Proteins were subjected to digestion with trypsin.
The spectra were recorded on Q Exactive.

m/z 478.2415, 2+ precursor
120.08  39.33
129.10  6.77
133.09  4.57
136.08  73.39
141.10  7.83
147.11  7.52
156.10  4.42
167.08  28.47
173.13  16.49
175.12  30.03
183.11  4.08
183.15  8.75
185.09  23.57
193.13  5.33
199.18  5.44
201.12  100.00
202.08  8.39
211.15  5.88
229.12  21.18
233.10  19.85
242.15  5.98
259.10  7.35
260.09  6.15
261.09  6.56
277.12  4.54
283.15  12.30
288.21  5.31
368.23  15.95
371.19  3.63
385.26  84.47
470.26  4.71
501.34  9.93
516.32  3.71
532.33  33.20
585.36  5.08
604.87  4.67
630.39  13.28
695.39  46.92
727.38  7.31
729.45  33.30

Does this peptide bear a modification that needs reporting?
No, none.

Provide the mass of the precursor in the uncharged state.
In daltons, 954.468, from (m/z − 1.00728) × 2.

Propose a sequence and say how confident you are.
EMYFPIR
Confidence: 99%
Lower-ranked matches: none close

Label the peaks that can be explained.
Imm-F = 120.08, Imm-Y = 136.08, y_1 = 175.12, int(PI-CO) = 183.15, int(PI) = 211.15, a_2 = 233.10, b_2 = 261.09, y_2 = 288.21, y_3-NH3 = 368.23, y_3 = 385.26, y_4 = 532.33, y_5 = 695.39

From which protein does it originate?
Large ribosomal subunit protein uL29z (RPL35A, Q9SF53), residues 111 to 117; number of other genes with the same peptide: 1.

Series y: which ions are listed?
y1, y2, y3, y4 and y5.